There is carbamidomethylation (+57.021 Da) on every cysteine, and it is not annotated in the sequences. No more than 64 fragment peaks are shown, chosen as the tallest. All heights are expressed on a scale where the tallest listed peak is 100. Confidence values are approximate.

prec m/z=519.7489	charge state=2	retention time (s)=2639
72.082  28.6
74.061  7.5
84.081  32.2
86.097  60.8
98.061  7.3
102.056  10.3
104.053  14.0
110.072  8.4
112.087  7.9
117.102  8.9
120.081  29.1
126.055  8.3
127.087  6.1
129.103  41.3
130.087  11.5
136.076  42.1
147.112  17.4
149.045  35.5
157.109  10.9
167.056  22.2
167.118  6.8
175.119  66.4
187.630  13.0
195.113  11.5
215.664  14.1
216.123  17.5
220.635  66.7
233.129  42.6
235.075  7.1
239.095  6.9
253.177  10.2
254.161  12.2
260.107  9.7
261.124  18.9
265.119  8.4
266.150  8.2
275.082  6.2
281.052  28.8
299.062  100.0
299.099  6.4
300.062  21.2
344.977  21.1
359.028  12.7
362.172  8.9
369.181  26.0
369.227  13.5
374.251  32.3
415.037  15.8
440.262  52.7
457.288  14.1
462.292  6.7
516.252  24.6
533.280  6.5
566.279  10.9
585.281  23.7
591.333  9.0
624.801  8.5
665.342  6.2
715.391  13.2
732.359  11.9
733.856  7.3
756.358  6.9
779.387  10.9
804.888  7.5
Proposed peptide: VCNVLM[Oxidation]MR
Posterior probability: 55%
Other candidates: VCNVLMM[Oxidation]R (40%)
These differ only in where the modification sits.
Protein's organism: Ectocarpus siliculosus
Peak assignments (best match):
72.082: immonium V
86.097: immonium L/I
104.053: immonium M
112.087: immonium R-NH3
157.109: y(1)-H2O
175.119: y(1)
260.107: b(2)
566.279: y(4)
665.342: y(5)
715.391: y(6)-CH4SO
779.387: y(6)

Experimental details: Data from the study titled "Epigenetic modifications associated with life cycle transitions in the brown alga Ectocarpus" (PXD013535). The sample material stems from Ectocarpus siliculosus. Sample conditions: strain: Ec32; material: histones from isolated nuclei; extract: acid-extracted histones, SDS-PAGE gel band, protease digest. Protein cleavage by trypsin. Acquired on Q Exactive HF-X with HCD.